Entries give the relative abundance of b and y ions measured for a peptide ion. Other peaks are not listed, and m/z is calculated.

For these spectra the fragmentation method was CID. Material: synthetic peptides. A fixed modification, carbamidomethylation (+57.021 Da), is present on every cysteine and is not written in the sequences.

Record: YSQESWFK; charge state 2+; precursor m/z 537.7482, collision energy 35
(251.103 : 24) b2
(284.150 : 1) y4++
(294.181 : 19) y2
(348.671 : 1) y5++
(379.161 : 4) b3
(412.701 : 33) y6++
(456.217 : 7) y7++
(480.261 : 17) y3
(508.204 : 16) b4
(567.293 : 38) y4
(595.236 : 3) b5
(696.335 : 61) y5
(781.315 : 5) b6
(824.394 : 100) y6
(911.426 : 42) y7
(928.384 : 8) b7

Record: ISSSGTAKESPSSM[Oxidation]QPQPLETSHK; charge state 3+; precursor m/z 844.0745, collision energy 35
(284.172 : 1) y2
(288.155 : 1) b3
(301.151 : 1) y5++
(366.698 : 1) b8++
(371.204 : 2) y3
(375.187 : 1) b4
(406.219 : 3) y7++
(431.219 : 1) b9++
(432.209 : 1) b5
(470.248 : 1) y8++
(472.251 : 8) y4
(474.735 : 1) b10++
(518.775 : 27) y9++
(523.262 : 2) b11++
(533.257 : 1) b6
(582.804 : 3) y10++
(601.294 : 7) y5
(604.294 : 3) b7
(610.294 : 2) b13++
(656.322 : 4) y11++
(683.811 : 5) b14++
(714.378 : 4) y6
(732.389 : 3) b8
(747.841 : 24) b15++
(791.880 : 14) y14++
(796.367 : 6) b16++
(811.431 : 80) y7
(835.396 : 14) y15++
(860.396 : 8) b17++
(861.431 : 7) b9
(899.917 : 7) y16++
(908.923 : 1) b18++
(939.489 : 3) y8
(948.463 : 19) b10
(963.965 : 9) y17++
(965.465 : 7) b19++
(999.483 : 6) y18++
(1029.986 : 5) b20++
(1036.542 : 100) y9
(1045.516 : 1) b11
(1080.510 : 4) b21++
(1122.034 : 6) y21++
(1124.026 : 1) b22++
(1132.548 : 9) b12
(1164.601 : 4) y10
(1209.066 : 18) y23++
(1219.580 : 6) b13
(1311.636 : 2) y11
(1366.615 : 8) b14
(1485.700 : 1) y13
(1494.674 : 18) b15
(1582.753 : 1) y14
(1719.785 : 1) b17
(1929.922 : 1) b19

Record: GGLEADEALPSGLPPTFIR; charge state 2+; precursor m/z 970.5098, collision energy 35
(288.203 : 1) y2
(357.177 : 1) b4
(428.214 : 1) b5
(435.271 : 1) y3
(494.285 : 1) y9++
(536.319 : 1) y4
(543.241 : 2) b6
(599.353 : 1) y11++
(633.372 : 2) y5
(634.872 : 1) y12++
(672.284 : 2) b7
(699.393 : 1) y13++
(730.425 : 78) y6
(743.321 : 9) b8
(792.425 : 1) y15++
(843.509 : 2) y7
(856.405 : 51) b9
(900.530 : 4) y8
(913.488 : 1) y17++
(941.999 : 1) y18++
(953.457 : 2) b10
(987.562 : 2) y9
(1040.490 : 2) b11
(1084.615 : 100) y10
(1097.511 : 3) b12
(1197.699 : 11) y11
(1210.595 : 49) b13
(1268.736 : 4) y12
(1307.648 : 1) b14
(1397.779 : 1) y13
(1404.701 : 1) b15
(1505.748 : 2) b16
(1512.806 : 1) y14
(1583.843 : 1) y15
(1652.817 : 1) b17
(1765.901 : 2) b18

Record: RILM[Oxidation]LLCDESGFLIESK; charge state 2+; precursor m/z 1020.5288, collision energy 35
(363.187 : 10) y3
(383.277 : 4) b3
(440.742 : 2) y8++
(476.271 : 19) y4
(505.264 : 1) y9++
(516.272 : 2) b8++
(530.312 : 6) b4
(580.794 : 5) b9++
(589.356 : 17) y5
(624.310 : 2) b10++
(643.396 : 11) b5
(652.820 : 5) b11++
(699.334 : 4) y12++
(726.355 : 26) b12++
(736.424 : 6) y6
(755.877 : 2) y13++
(756.480 : 23) b6
(782.897 : 100) b13++
(793.445 : 17) y7
(829.394 : 2) y14++
(839.439 : 12) b14++
(880.477 : 25) y8
(885.936 : 7) y15++
(903.960 : 11) b15++
(916.511 : 17) b7
(942.478 : 11) y16++
(947.476 : 15) b16++
(1009.520 : 53) y9
(1031.538 : 44) b8
(1124.547 : 8) y10
(1160.580 : 35) b9
(1247.612 : 17) b10
(1284.578 : 12) y11
(1304.634 : 23) b11
(1397.662 : 7) y12
(1451.702 : 40) b12
(1510.746 : 4) y13
(1564.786 : 41) b13
(1657.781 : 3) y14
(1677.870 : 48) b14
(1770.865 : 1) y15
(1806.913 : 46) b15
(1883.949 : 2) y16
(1893.945 : 5) b16

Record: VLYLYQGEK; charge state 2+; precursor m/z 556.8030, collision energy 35
(213.160 : 19) b2
(231.121 : 1) y4++
(276.155 : 1) y2
(312.653 : 1) y5++
(333.177 : 5) y3
(369.195 : 1) y6++
(376.223 : 13) b3
(450.727 : 22) y7++
(461.235 : 9) y4
(489.307 : 10) b4
(507.269 : 3) y8++
(624.299 : 28) y5
(652.370 : 3) b5
(737.383 : 21) y6
(780.429 : 5) b6
(837.451 : 1) b7
(900.446 : 100) y7
(966.493 : 5) b8
(1013.530 : 3) y8